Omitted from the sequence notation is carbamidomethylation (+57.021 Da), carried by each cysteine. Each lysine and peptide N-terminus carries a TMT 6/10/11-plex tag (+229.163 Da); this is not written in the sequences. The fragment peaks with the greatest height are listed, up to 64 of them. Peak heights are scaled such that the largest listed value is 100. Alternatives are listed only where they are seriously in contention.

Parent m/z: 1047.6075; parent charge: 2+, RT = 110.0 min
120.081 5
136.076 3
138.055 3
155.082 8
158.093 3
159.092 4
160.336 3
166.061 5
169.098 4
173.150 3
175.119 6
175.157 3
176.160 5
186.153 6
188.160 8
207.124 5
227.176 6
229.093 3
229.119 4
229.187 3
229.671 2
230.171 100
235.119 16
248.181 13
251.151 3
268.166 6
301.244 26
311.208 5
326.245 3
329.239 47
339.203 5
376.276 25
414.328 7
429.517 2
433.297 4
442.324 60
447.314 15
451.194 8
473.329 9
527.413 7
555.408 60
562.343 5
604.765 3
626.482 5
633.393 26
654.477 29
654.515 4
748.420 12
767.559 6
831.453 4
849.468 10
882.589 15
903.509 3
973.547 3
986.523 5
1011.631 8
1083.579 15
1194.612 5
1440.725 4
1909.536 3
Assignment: VLLVIDEPHTDWAK, probability 99%
PTMs: only the fixed ones | Formula: C92[13C]8H158N20[15N]2O26 | Calculated mass: 2093.1927 Da | Precursor error: +3.7 ppm | Intensity explained: 79% | Backbone bonds with an ion: 13 of 13 | From protein: Synapsin-1 (Syn1, O88935) | Protein positions: 115-128 | Organism: Mus musculus | Precursor neutral mass: 2093.200 Da | Order not fixed by the main ion series: none
Explained peaks: imm W at 159.092, internal PH-CO at 207.124, internal LL at 227.176, internal ID at 229.119, tag ion at 230.171, internal PH at 235.119, a1 at 301.244, internal LLV at 326.245, b1 at 329.239, y1 at 376.276, a2 at 414.328, b2 at 442.324, y2 at 447.314, internal PHTD at 451.194, a3 at 527.413, b3 at 555.408, a4 at 626.482, y3 at 633.393, b4 at 654.477, y4 at 748.420, b5 at 767.559, y5-H2O at 831.453, y5 at 849.468, b6 at 882.589, y6 at 986.523, b7 at 1011.631, y7 at 1083.579, y8-H2O at 1194.612, y10 at 1440.725

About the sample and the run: The sample was obtained from Mus musculus. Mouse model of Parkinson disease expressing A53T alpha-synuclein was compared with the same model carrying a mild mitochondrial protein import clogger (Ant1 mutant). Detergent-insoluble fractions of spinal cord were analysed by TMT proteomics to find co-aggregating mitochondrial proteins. Recorded for this sample: material: spinal cord, Triton X-100 insoluble fraction; extract: 0.5% Triton X-100 insoluble fraction. The enzyme used for digestion was trypsin. Tandem mass spectra were obtained on Orbitrap Fusion Lumos.